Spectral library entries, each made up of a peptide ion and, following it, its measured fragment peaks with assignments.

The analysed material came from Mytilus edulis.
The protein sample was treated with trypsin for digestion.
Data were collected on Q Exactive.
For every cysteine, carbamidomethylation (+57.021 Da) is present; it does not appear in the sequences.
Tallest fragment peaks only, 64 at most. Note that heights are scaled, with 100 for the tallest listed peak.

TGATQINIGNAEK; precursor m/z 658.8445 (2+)
101.071 30 imm Q
102.054 22 imm E
110.071 31
120.081 10
126.054 9
129.065 13 int. GA
129.102 100 y1-H2O
130.086 32 y1-NH3
131.081 10 a2
136.075 32
147.112 55 y1
155.081 10
159.076 85 b2
159.089 9
169.097 8
175.118 32
185.091 9
196.144 8
197.128 13
199.180 28
200.137 11 int. IN-CO
201.123 9
212.067 10
212.102 39 b3-H2O
214.154 13 int. QI-CO
226.117 10
227.176 11
228.133 16 int. IN
229.092 38
230.077 11
230.113 75 b3
242.149 12 int. QI
243.109 12 int. GNA
244.092 10
258.144 14 y2-H2O
272.171 9
295.141 8
313.150 27 b4-H2O
327.127 9
347.189 14 y3
441.203 11 b5-H2O
447.224 11
459.217 13 b5
461.232 12 y4
518.256 80 y5
519.238 8
552.785 12
626.277 36
631.333 42 y6
703.321 12
720.351 10
745.382 84 y7
858.461 77 y8
874.389 15
875.398 28
969.500 14 y9-NH3
973.471 13
974.464 27
986.513 37 y9
1007.493 10
1087.554 26 y10
1104.559 8
1105.561 12
1125.518 9
P(correct): 99%

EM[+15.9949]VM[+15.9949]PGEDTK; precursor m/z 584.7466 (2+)
84.045 14 imm E-H2O
84.081 56 imm K-NH3
86.097 22
87.055 4
101.107 3 imm K
102.055 18 a1
110.071 31
129.102 61 y1-H2O
130.086 16 y1-NH3
136.075 4
147.112 24 y1
155.081 4 int. PG
166.053 3
166.086 11
167.081 13
175.118 3
178.049 3
183.113 3
185.092 5
185.164 3
195.076 17
196.060 15
204.134 3
213.086 14 b2-CH4SO
225.098 3
230.148 3 y2-H2O
240.133 4
247.109 5 int. M[+15.9949]V
248.159 30 y2
257.122 5
258.144 4
259.074 51 b2-H2O
266.150 7
275.106 4
277.084 14 b2
284.122 4 int. PGE
294.144 4
330.147 25
357.248 4
358.143 45 b3-H2O
363.184 10 y3
376.152 4 b3
399.150 25 int. PGED
438.210 3
480.211 3
482.188 9
500.194 5 int. PGEDT
505.175 3 b4-H2O
511.744 4
520.248 16
546.186 3
549.248 11 y5
628.287 10 y6-H2O
646.303 100 y6
729.340 15 y7-CH4SO
775.321 14 y7-H2O
793.341 18 y7
799.378 4
828.402 11 y8-CH4SO
829.419 4
839.311 3
892.401 11 y8
893.416 4
1207.377 3
P(correct): 99%

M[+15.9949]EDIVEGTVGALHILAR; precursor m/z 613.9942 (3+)
129.102 10
136.075 4
159.092 8
167.081 6
173.128 6 int. TV-CO
175.118 17 y1
183.149 3
185.092 10
195.076 8
201.123 25 int. TV
213.087 7 b2-CH4SO
223.155 4
229.116 16 int. DI
246.156 9 y2
249.090 15 a2
258.161 4
259.074 10 b2-H2O
270.109 8 int. EGT-H2O
272.171 50
277.085 25 b2
288.118 4 int. EGT
302.113 8
305.195 9 y5 2+
328.114 13 b3-CH4SO
341.182 3
358.162 4 int. EDI
359.239 15 y3
368.144 9
369.177 8
374.103 3 b3-H2O
379.209 4 int. GALH
392.112 40 b3
401.181 11
425.767 13 y8 2+
441.197 3 b4-CH4SO
461.197 12
472.324 20 y4
475.301 13 y9 2+
477.198 11 a4
492.295 3
505.196 7 b4
554.335 10 y11 2+
554.836 10 y11 2+ M+1
571.318 3
609.383 47 y5
609.850 10 y12-H2O 2+
618.856 10 y12 2+
642.356 3
668.393 4 y13 2+
668.894 4 y13 2+ M+1
713.394 10
722.468 24 y6
793.508 16 y7
826.491 6
850.523 100 y8
857.562 16
941.501 9
949.590 32 y9
1050.650 6 y10
1051.635 4
1107.662 37 y11
1218.702 6 y12-H2O
1236.704 26 y12
1335.779 3 y13
P(correct): 99%

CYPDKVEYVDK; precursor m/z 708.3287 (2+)
102.055 16 imm E
110.071 7
129.102 33 y1-H2O
130.086 9 y1-NH3
132.077 2
133.042 13 a1
136.075 17 imm Y
147.112 22 y1
159.112 7
161.037 5
175.118 3
187.107 3
188.070 5
199.070 3
204.133 14
205.096 11
213.087 5 int. PD
216.097 6
218.150 3
226.081 3
226.118 6
233.092 7
235.119 2
244.128 3 y2-H2O
245.076 12
251.084 9
262.138 18 y2
279.079 13
296.105 100 a2
317.218 11
324.100 11 b2
341.180 12 int. PDK
360.102 13
361.208 6 y3
422.238 5
432.240 6
440.247 11 int. PDKV
459.172 2
494.306 10
524.271 12 y4
546.781 16 y9 2+
561.284 9
569.290 5 int. PDKVE
583.243 7
653.313 11 y5
676.312 28
712.289 2
732.351 14 int. PDKVEY
734.368 3 y6-H2O
752.380 11 y6
775.383 10
810.286 2
827.309 9
831.426 16
832.416 3
845.324 3
862.413 15
880.464 8
892.387 2 b7
946.442 10
995.492 9 y8
1002.487 3
1074.544 3 y9-H2O
1092.555 45 y9
P(correct): 99%

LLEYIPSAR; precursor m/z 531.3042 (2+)
74.060 4
84.045 15 imm E-H2O
84.081 25
86.096 100 imm L/I
87.055 4
88.039 6
91.054 2
101.071 6
102.055 8 imm E
110.071 20
116.070 2
120.080 60
127.086 11
129.065 2
129.102 27
130.064 2
130.086 8
136.075 29 imm Y
141.102 2
147.112 12
157.096 2 int. PS-CO
158.092 3 y1-NH3
159.091 6
162.091 2
173.128 2
175.119 15 y1
185.092 5 int. PS
187.143 4
191.081 4
197.128 2
199.107 4
199.180 31 a2
201.122 2
207.111 7 y4-NH3 2+
215.138 5 int. LE-CO
221.127 4
227.101 4
227.175 13 b2
235.107 7
243.133 6 int. LE
249.159 7 int. YI-CO
260.196 4
265.117 4 int. EY-CO
277.154 2 int. YI
293.112 2 int. EY
322.153 2
356.216 4 b3
373.206 2
401.213 7
406.194 2 int. LEY
413.213 10 y4-NH3
430.239 29 y4
449.238 5
543.326 8 y5
627.349 7
680.331 6
706.385 21 y6
722.369 2
745.434 3
786.426 4
817.415 2 y7-H2O
835.428 29 y7
948.508 4 y8
1017.489 2
P(correct): 99%

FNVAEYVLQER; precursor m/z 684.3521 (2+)
101.071 5 imm Q
102.055 5 imm E
103.054 5
110.071 14
120.080 86 imm F
129.102 16
130.085 5
136.075 22 imm Y
143.117 6 int. VA-CO
147.112 6
155.081 3
158.092 2 y1-NH3
159.091 3
169.096 2
171.112 6 int. VA
175.086 2
175.118 22 y1
183.148 3
185.163 4 int. VL-CO
186.123 8 int. NV-CO
187.143 5
199.179 3
200.138 7
201.085 6 int. AE
201.122 5
213.158 3 int. VL
214.118 3 int. NV
215.138 3
217.097 23
228.063 2
228.133 6
234.123 15 a2
239.093 2
240.133 3
245.091 20 b2-NH3
262.117 100 b2
272.169 6
285.155 2 int. NVA
304.160 8 y2
316.163 10
326.169 6
333.191 4 a3
344.158 2 b3-NH3
355.067 6
359.028 17
361.185 14 b3
364.150 2 int. AEY
387.200 3
415.193 5 b4-NH3
429.086 7
432.220 13 b4
463.219 3 int. VAEY
528.275 3 y4-NH3
545.303 21 y4
644.369 18 y5
807.433 49 y6
818.868 2
881.469 3
918.455 6
936.476 50 b8
1007.511 88 y8
1106.583 32 y9
1220.609 6 y10
1231.593 3
P(correct): 99%